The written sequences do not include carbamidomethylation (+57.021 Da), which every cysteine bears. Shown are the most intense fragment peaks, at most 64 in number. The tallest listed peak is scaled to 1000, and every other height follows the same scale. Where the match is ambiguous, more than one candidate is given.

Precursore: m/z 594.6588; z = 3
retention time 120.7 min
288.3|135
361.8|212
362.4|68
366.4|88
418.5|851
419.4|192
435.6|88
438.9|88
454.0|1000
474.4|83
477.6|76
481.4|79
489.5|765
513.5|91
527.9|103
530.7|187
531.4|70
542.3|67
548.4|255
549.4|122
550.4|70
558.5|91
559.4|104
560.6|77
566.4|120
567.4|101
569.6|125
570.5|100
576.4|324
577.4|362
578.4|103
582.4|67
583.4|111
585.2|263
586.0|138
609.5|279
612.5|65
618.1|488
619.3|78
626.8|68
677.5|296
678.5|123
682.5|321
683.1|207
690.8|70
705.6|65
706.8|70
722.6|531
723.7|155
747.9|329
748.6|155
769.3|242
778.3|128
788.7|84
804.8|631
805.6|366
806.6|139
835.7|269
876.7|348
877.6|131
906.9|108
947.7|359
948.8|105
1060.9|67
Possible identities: {"MAVDM[+15.9949]RRALFSSLLR": "80%", "M[+15.9949]AVDMRRALFSSLLR": "15%"}
Too few site-determining ions to place the modification firmly.
Observed mass: 1780.955 Da
Fragment assignments for the leading candidate:
- 454.0: y8++
- 418.5: y7++
- 804.8: b14++
- 722.6: y6
- 947.7: b8
- 876.7: b7
- 747.9: b13++
- 682.5: b12-H2O++
- 835.7: y7
- 723.7: y6 M+1
- 288.3: y2
- 877.6: b7 M+1
- 906.9: y8
- 948.8: b8 M+1
- 558.5: y5-NH3
- 438.9: b7++
- 474.4: b8++
- 1060.9: b9
- 705.6: y6-NH3

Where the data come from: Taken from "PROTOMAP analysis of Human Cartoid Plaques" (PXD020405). Species sampled: Homo sapiens. The sample: material: carotid atherosclerotic plaque tissue; clinical group: carotid atherosclerosis; method: SDS-PAGE in-gel tryptic digest, label-free LC-MS/MS; fraction: gel band 2. Protease used: trypsin. The technique used to fragment the peptides was CID. MS2 resolution: low (0.5 m/z tolerance).